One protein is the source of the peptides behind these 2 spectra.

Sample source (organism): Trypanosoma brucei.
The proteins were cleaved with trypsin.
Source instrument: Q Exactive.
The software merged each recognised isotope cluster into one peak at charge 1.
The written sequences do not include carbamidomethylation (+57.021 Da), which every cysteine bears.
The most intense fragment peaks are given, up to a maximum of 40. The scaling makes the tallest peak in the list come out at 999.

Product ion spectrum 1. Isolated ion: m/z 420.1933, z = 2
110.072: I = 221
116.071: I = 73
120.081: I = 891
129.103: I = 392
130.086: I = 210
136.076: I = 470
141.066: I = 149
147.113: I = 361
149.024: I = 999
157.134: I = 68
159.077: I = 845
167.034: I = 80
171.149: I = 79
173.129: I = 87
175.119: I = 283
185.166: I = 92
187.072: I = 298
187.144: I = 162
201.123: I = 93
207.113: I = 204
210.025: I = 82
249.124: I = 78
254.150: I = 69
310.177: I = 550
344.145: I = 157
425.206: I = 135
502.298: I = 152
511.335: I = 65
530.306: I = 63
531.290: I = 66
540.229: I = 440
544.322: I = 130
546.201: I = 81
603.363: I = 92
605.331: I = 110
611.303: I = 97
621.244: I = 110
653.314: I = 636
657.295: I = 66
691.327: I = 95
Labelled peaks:
129.103	y1-H2O+
130.086	y1-NH3+
136.076	immonium Y
147.113	y1+
159.077	a2+
187.072	b2+
310.177	y2+
344.145	internal LDD
425.206	y3+
540.229	y4+
653.314	y5+
Likeliest peptide: DALDDYK (0.99)

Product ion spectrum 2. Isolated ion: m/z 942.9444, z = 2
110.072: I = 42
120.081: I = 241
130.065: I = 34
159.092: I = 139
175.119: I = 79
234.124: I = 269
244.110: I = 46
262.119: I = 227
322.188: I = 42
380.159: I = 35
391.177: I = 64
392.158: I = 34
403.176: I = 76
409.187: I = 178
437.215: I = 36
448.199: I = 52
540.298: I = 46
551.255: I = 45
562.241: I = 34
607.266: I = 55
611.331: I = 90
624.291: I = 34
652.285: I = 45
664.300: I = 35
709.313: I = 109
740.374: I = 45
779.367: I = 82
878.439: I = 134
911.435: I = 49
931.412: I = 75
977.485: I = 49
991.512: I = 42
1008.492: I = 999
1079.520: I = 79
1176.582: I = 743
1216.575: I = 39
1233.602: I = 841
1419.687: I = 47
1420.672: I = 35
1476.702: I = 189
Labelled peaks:
120.081	immonium F
159.092	immonium W
175.119	y1+
234.124	a2+
244.110	b2-H2O+
262.119	b2+
322.188	y2+
391.177	b3-H2O+
392.158	b3-NH3+
409.187	b3+
437.215	internal PAPGN
448.199	b4-H2O+
540.298	y4+
611.331	y5+
624.291	a5+
652.285	b5+
709.313	b6+
740.374	y6+
911.435	y8+
1008.492	y9+
1079.520	y10+
1176.582	y11+
1216.575	y12-NH3+
1233.602	y12+
1419.687	y13+
1476.702	y14+
Likeliest peptide: NFFGWGPAPGNEAAFFR (0.99)

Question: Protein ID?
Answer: Protein phosphatase 2C, putative (Tb06.28P18.780, Q585N1).

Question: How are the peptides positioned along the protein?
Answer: DALDDYK (187-193), NFFGWGPAPGNEAAFFR (358-374).

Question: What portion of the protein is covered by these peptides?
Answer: Sequence coverage is 6% (24 of 382 residues).